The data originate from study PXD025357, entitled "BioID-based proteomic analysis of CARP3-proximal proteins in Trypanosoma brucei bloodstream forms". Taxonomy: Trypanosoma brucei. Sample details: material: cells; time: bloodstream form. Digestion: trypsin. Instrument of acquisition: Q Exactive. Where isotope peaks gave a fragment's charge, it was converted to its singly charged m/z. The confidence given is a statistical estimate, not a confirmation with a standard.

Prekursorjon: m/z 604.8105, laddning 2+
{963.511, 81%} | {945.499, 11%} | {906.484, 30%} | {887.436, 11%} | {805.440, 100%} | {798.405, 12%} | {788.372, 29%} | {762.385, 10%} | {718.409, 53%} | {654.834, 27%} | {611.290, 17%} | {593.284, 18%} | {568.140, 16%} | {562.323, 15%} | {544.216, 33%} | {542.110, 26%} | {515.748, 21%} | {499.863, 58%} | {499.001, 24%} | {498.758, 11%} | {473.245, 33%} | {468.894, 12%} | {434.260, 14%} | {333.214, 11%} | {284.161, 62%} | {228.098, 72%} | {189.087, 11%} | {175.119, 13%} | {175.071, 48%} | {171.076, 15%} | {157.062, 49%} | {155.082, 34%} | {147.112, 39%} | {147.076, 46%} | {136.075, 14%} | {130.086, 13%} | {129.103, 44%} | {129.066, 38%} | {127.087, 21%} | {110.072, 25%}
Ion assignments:
mz,ion
147.112,y(1)
333.214,y(3)
434.260,y(4)
562.323,y(5)
718.409,y(7)
805.440,y(8)
906.484,y(9)
963.511,y(10)
175.071,b(2)
129.103,y(1)-H2O
130.086,y(1)-NH3
945.499,y(10)-H2O
157.062,b(2)-H2O
228.098,b(3)-H2O
147.076,a(2)
129.066,internal-AG
171.076,internal-TS-H2O
189.087,internal-TS
Interpretation: SSAGTSGVQTSVK [0.99]
Calculated monoisotopic mass: 1207.6044 Da; Taxon: Trypanosoma brucei